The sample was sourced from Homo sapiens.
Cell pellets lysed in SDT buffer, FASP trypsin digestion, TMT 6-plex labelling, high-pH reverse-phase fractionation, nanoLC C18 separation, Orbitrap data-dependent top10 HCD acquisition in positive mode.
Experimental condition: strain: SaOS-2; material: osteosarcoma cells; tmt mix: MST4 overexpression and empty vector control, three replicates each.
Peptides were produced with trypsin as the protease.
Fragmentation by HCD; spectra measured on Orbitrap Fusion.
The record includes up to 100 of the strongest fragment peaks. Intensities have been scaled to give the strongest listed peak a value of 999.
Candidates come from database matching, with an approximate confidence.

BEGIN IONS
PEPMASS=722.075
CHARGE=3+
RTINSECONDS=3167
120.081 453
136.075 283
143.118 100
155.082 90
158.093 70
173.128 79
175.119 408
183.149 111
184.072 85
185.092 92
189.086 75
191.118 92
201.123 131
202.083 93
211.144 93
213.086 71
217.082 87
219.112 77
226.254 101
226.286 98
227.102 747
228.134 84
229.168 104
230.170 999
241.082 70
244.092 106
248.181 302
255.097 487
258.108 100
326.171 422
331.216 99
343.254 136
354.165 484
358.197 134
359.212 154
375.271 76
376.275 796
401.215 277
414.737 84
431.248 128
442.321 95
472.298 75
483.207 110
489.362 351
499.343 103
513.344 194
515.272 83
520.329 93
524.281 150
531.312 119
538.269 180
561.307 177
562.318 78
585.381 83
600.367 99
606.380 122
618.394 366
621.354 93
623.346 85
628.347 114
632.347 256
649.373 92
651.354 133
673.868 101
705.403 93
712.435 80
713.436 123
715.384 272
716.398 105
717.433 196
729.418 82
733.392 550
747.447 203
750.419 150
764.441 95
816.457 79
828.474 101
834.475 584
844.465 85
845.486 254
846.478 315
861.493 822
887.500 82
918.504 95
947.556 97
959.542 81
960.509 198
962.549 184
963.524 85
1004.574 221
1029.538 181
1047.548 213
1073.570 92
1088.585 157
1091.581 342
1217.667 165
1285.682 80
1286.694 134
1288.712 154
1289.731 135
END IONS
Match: (+229.16)-TTEATLNSLGISEELK(+229.16) 99%
PTMs: a TMT 6/10/11-plex tag on the N-terminus and a TMT 6/10/11-plex tag on K16; Share of listed intensity explained: 35%; Bond coverage: 14 of 15; Protein: Tyrosine-protein kinase receptor UFO (AXL, P30530); Protein's organism: Homo sapiens; Observed mass: 2163.203 Da
Peak identities:
230.170	tag ion
331.216	b1+
376.275	y1+
489.362	y2+
561.307	b3+
618.394	y3+
632.347	b4+
651.354	y10-NH3++
715.384	b5-H2O+
716.398	parent-NH3+++
733.392	b5+
747.447	y4+
816.457	y5-H2O+
828.474	b6-H2O+
834.475	y5+
846.478	b6+
947.556	y6+
960.509	b7+
1004.574	y7+
1029.538	b8-H2O+
1047.548	b8+
1217.667	b10+